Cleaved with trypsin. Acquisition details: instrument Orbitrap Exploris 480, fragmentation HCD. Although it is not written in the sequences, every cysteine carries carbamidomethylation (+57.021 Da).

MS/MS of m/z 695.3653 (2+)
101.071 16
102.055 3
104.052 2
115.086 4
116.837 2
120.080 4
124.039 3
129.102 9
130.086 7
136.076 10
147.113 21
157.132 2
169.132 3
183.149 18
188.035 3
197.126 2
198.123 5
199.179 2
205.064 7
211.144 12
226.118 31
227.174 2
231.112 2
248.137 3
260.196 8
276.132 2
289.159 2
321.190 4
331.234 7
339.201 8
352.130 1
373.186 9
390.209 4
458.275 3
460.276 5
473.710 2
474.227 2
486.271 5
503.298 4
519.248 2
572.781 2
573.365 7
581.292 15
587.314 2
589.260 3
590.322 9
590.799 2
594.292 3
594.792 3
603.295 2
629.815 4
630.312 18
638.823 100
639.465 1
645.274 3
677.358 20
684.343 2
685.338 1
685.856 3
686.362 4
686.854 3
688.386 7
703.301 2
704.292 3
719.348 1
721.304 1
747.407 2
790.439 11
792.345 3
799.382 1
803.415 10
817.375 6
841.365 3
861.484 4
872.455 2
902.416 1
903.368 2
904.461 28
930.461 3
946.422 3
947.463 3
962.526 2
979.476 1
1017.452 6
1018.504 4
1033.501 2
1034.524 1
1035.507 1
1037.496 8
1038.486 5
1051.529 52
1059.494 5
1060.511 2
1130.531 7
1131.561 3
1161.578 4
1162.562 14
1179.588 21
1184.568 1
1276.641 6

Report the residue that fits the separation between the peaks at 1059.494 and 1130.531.
gap=71.037; residue=alanine (A); residue mass=71.037

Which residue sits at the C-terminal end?
Lysine, K.

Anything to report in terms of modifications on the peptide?
No, there is none to report.

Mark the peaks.
ion	m/z
y1 +K	147.113
y2 +I	260.196
y3 +A	331.234
y4 +E	460.276
y5 +I	573.365
y6 +D	688.386
y7 +D	803.415
y8 +T	904.461
y9 +F	1051.529
y10 +Q	1179.588
y11 +P	1276.641
y11(2+)	638.823
b2 +LP	211.144
b3 +Q	339.201
b4 +F	486.271
b5 +T	587.314
b7 +DD	817.375
b8 +I	930.461
b9 +E	1059.494
b10 +A	1130.531
y1-H2O	129.102
y1-NH3	130.086
y10-H2O	1161.578
y10-NH3	1162.562
y10-H2O(2+)	581.292
y11-H2O(2+)	629.815
y11-NH3(2+)	630.312
b3-H2O	321.190
a2	183.149
a4	458.275
precursor-H2O(2+)	686.362
precursor-NH3(2+)	686.854
internal-PQ-CO	198.123
internal-PQ	226.118
internal-QF-CO	248.137
internal-QF	276.132
internal-PQF	373.186
internal-PQFTD	589.260
internal-PQFTDD	704.292
immonium Q	101.071
immonium E	102.055
immonium F	120.080

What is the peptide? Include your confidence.
* LPQFTDDIEAIK (confidence 99%)

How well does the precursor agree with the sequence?
Calculated m/z 695.3666 implies an error of -1.9 ppm.

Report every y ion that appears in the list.
y1, y2, y3, y4, y5, y6, y7, y8, y9, y10 and y11.